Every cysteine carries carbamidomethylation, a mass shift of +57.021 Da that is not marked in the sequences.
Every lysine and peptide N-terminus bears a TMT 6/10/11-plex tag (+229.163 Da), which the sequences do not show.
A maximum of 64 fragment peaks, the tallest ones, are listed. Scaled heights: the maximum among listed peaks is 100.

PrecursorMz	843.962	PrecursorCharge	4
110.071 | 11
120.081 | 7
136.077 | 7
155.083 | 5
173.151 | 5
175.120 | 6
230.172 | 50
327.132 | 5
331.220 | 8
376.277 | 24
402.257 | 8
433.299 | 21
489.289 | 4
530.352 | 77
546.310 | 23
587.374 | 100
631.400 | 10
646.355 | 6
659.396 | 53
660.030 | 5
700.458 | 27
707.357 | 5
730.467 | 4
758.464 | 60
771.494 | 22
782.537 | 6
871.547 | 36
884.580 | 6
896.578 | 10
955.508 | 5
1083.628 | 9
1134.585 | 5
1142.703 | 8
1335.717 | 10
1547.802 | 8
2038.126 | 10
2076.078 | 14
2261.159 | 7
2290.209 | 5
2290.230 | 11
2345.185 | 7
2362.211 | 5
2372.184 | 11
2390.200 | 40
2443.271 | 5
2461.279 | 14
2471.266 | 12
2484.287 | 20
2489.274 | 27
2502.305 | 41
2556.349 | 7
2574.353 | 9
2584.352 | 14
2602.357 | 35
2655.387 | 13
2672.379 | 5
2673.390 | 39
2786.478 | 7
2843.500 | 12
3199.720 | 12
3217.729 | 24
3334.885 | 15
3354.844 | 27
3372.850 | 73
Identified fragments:
m/z 376.28: y1 +K
m/z 433.30: y2 +G
m/z 530.35: y3 +P
m/z 587.37: y4 +G
m/z 700.46: y5 +I
m/z 771.49: y6 +A
m/z 884.58: y7 +L
m/z 1547.80: y13
m/z 2290.21: y18
m/z 2502.31: y20 +PD
m/z 331.22: b1 +T
m/z 402.26: b2 +A
m/z 489.29: b3 +S
m/z 546.31: b4 +G
m/z 659.40: b5 +I
m/z 758.46: b6 +V
m/z 871.55: b7 +I
m/z 1083.63: b9 +PD
m/z 2076.08: b16
m/z 2261.16: b18 +QG
m/z 2390.20: b19 +E
m/z 2489.27: b20 +V
m/z 2602.36: b21 +L
m/z 2673.39: b22 +A
m/z 2786.48: b23 +I
m/z 2843.50: b24 +G
m/z 2484.29: y20-H2O
m/z 2372.18: b19-H2O
m/z 2471.27: b20-H2O
m/z 2584.35: b21-H2O
m/z 2655.39: b22-H2O
m/z 631.40: a5
m/z 730.47: a6
m/z 2362.21: a19
m/z 2461.28: a20
m/z 2574.35: a21
m/z 3372.85: p
m/z 155.08: int. GP
m/z 327.13: int. PDN
m/z 230.17: intact tag
Likeliest peptide: TASGIVIPDNAAEKPDQGEVLAIGPGK with a calcium ion in place of two protons (+37.947 Da) (unlocalised)
Match probability: 90%
Protein match: Co-chaperonin GroES (groES, Q0KDR8)

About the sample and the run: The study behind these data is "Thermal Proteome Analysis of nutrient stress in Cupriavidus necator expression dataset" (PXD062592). The specimen is from Cupriavidus necator H16. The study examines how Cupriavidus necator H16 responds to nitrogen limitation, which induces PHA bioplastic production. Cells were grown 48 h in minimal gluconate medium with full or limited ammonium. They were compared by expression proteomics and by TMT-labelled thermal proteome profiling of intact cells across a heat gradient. Experimental condition: strain: H16; material: cells. The proteins were cleaved with trypsin. These spectra were measured on Q Exactive. Peaks come from MaxQuant's processed lists, in which most multiply charged fragments are given as 1+.